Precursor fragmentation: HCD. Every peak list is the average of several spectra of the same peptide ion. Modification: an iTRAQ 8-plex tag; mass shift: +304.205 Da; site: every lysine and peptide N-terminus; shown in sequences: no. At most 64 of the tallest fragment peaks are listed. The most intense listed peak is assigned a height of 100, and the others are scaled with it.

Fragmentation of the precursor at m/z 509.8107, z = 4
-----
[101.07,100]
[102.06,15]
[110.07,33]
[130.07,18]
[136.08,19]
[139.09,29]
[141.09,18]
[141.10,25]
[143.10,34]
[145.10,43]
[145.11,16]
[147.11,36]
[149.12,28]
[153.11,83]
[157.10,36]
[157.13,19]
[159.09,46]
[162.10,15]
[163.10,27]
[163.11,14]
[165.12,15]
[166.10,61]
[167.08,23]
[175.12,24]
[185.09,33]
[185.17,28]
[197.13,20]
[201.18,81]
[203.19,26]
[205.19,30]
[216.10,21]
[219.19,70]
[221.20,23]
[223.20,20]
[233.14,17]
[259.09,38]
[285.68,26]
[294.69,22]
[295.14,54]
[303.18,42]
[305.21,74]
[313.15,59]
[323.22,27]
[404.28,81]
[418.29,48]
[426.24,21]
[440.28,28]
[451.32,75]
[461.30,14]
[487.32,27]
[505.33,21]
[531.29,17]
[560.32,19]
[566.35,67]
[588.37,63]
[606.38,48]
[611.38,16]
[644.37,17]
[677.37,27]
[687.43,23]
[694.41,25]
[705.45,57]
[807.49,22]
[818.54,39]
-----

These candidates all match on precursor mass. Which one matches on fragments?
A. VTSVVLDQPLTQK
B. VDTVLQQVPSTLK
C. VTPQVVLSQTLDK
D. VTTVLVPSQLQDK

Select D (VTTVLVPSQLQDK). Matching b and y ions: 3 for A, 2 for B, 4 for C and 10 for D.

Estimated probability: 0.99
Assignments:
101.07 → Imm-Q
295.14 → internal PSQ-H2O
305.21 → whole tag
313.15 → internal PSQ
404.28 → b1+
426.24 → internal PSQL
451.32 → y1+
487.32 → b2-H2O+
505.33 → b2+
560.32 → y7++
566.35 → y2+
588.37 → b3-H2O+
606.38 → b3+
677.37 → y3-NH3+
687.43 → b4-H2O+
694.41 → y3+
705.45 → b4+
807.49 → y4+
818.54 → b5+